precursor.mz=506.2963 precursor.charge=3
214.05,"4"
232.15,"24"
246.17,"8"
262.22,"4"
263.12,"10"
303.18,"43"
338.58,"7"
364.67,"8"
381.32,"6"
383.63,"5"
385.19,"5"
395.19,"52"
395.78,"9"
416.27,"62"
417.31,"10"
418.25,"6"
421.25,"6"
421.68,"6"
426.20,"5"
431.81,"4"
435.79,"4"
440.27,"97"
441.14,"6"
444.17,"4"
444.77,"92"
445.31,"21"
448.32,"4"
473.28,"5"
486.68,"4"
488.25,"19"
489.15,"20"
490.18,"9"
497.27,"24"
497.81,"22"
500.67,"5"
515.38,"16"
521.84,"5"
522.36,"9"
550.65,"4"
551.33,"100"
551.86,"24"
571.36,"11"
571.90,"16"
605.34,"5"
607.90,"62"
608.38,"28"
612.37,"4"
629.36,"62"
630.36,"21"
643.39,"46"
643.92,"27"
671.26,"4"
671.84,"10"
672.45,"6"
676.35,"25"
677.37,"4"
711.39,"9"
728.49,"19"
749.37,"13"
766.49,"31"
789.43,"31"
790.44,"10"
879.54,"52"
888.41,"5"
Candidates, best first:
* (+304.21)-NADALVNVLAGR	0.99
Chemical formula: C59[13C]7H114N18[15N]2O20; Monoisotopic mass: 1515.8694 Da; Error: -1.5 ppm; Intensity explained: 55%; From protein: Maleylpyruvate isomerase, mycothiol-dependent (KY5_1889, A0A291Q5Z9); Location: 84-95; Precursor neutral mass: 1515.867 Da
Annotation: y2 = 232.15, y3 = 303.18, y7 2+ = 364.67, y4 = 416.27, y4 iso1 = 417.31, y8 2+ = 421.25, b6-H2O 2+ = 435.79, b6 2+ = 444.77, b2-NH3 = 473.28, y5-H2O = 497.27, y5 = 515.38, b8 2+ = 551.33, b3 = 605.34, b9 2+ = 607.90, y6-NH3 = 612.37, y6 = 629.36, y6 iso1 = 630.36, b10 2+ = 643.39, b11 2+ = 671.84, b4 = 676.35, b4 iso1 = 677.37, y7-NH3 = 711.39, y7 = 728.49, b5 = 789.43, b5 iso1 = 790.44, b6 = 888.41

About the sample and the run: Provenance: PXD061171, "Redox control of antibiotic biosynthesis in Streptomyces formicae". In terms of species, the sample is from Streptomyces formicae. Experimental condition: material: whole-cell biomass; medium: SFM agar; time: 5 days growth. Proteins were cut into peptides with trypsin. Fragmentation by CID; spectra measured on Orbitrap Eclipse. Low-resolution MS/MS; allow 0.5 m/z on fragment masses.